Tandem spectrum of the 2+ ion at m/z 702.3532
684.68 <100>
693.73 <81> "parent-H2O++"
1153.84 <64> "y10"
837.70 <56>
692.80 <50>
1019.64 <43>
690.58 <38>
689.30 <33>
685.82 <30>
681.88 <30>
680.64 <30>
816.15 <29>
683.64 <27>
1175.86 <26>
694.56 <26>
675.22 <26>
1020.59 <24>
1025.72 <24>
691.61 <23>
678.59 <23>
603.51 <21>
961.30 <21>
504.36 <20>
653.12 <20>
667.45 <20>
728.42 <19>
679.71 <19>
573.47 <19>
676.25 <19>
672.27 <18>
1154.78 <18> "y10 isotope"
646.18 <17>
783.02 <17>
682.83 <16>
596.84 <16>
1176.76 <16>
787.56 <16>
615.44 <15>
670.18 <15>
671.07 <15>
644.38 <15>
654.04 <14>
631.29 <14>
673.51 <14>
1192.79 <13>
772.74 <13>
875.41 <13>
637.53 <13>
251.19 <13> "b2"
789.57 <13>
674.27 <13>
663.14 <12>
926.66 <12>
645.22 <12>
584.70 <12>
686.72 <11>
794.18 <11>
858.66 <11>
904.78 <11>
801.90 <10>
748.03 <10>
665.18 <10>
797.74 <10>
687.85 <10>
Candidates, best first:
1. LHQVEYAMEGVK, 90%
Precursor error: +0.3 ppm
Matched intensity: 12%
Backbone bonds with an ion: 1 of 11
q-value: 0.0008
Source protein: Proteasome subunit alpha type (SELMODRAFT_158876, D8SW69)
Order not fixed by the main ion series: L1-H2, Q3-K12

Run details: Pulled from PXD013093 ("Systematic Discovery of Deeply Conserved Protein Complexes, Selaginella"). The origin of the sample is Selaginella moellendorffii. enzyme=trypsin. The instrument was Orbitrap Fusion Lumos. The fragment scans are low resolution (about ±0.5 m/z).